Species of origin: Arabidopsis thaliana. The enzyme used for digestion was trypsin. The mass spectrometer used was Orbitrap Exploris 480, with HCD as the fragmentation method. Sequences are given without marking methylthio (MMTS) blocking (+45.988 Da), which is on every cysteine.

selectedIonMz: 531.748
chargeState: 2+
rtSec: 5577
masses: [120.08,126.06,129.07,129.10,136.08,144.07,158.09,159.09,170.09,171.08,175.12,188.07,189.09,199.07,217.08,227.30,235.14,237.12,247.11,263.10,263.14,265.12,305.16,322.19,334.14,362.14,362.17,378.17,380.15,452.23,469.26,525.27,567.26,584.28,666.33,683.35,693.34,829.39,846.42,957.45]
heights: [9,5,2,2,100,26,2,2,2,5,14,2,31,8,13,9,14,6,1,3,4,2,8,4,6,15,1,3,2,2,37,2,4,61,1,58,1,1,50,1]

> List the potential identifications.
DTYVDFFR (99%)

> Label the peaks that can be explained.
120.08 = imm(F), 136.08 = imm(Y), 158.09 = y1-NH3, 175.12 = y1, 189.09 = a2, 199.07 = b2-H2O, 217.08 = b2, 235.14 = internal-YV-CO, 237.12 = internal-TY-CO, 247.11 = internal-TY-H2O, 263.10 = internal-DF, 263.14 = internal-YV, 265.12 = internal-TY, 305.16 = y2-NH3, 322.19 = y2, 362.14 = b3-H2O, 378.17 = internal-YVD, 380.15 = b3, 452.23 = y3-NH3, 469.26 = y3, 567.26 = y4-NH3, 584.28 = y4, 666.33 = y5-NH3, 683.35 = y5, 829.39 = y6-NH3, 846.42 = y6